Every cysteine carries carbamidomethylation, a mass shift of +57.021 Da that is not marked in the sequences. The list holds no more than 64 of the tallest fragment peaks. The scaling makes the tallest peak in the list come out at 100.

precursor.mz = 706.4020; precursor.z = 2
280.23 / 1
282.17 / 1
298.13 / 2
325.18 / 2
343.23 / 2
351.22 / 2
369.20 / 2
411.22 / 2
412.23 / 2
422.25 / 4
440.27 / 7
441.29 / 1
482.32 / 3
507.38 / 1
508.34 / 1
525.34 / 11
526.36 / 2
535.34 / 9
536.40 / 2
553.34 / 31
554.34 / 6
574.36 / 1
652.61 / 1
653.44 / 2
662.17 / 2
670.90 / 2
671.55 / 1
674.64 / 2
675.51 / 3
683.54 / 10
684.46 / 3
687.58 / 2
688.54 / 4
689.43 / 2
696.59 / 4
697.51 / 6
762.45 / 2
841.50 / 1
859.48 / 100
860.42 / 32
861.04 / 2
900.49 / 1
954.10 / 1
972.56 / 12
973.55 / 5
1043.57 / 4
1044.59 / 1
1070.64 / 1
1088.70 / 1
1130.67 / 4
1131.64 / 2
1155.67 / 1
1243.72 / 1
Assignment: APLSAIPSTATQVR
Est. probability: 99%
Next best: none close
Elemental formula: C61H106N18O20
Mass error: +4.5 ppm
Explained intensity: 79%
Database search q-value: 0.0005
Species: Mycobacterium tuberculosis
Stretches of unproven order: A1-L3, A10-R14
Peaks accounted for: 369.20 [b4]; 422.25 [b5-H2O]; 440.27 [b5]; 441.29 [b5 isotope]; 525.34 [a6]; 535.34 [b6-H2O]; 536.40 [b6-H2O isotope]; 553.34 [b6]; 554.34 [b6 isotope]; 574.36 [y5]; 675.51 [y6]; 697.51 [precursor-H2O++]; 762.45 [y7]; 859.48 [y8]; 860.42 [y8 isotope]; 972.56 [y9]; 973.55 [y9 isotope]; 1043.57 [y10]; 1044.59 [y10 isotope]; 1130.67 [y11]; 1131.64 [y11 isotope]

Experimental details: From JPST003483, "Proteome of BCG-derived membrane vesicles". This one is from Mycobacterium tuberculosis variant bovis BCG. The sample: strain: BCG; material: membrane vesicles; extract: SDS-PAGE in-gel tryptic digest. Digestion protease: trypsin. The mass spectrometer used for acquisition was LTQ Orbitrap Velos Pro. Fragment tolerance: 0.5 m/z.